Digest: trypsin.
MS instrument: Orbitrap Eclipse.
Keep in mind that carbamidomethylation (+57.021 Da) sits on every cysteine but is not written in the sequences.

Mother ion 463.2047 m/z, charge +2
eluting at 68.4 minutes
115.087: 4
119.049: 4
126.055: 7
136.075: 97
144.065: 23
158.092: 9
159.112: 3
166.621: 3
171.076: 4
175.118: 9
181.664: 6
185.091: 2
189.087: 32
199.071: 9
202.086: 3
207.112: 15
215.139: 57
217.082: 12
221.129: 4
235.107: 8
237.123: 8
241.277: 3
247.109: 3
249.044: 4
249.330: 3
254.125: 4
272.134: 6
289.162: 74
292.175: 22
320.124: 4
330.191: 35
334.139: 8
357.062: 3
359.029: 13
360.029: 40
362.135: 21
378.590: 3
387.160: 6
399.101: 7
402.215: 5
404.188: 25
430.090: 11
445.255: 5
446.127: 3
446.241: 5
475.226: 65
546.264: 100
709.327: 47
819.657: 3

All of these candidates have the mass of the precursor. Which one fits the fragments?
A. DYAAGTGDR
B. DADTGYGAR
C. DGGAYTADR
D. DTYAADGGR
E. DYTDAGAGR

D = DTYAADGGR. How many b and y ions does each candidate match? 1 for A, 1 for B, 1 for C, 7 for D and 2 for E.

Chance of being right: 0.99
Assigned peaks: [(175.118, "y1"), (289.162, "y3"), (404.188, "y4"), (475.226, "y5"), (546.264, "y6"), (709.327, "y7"), (217.082, "b2"), (158.092, "y1-NH3"), (272.134, "y3-NH3"), (387.160, "y4-NH3"), (199.071, "b2-H2O"), (362.135, "b3-H2O"), (189.087, "a2"), (207.112, "YA-CO internal"), (235.107, "YA internal"), (136.075, "immonium Y")]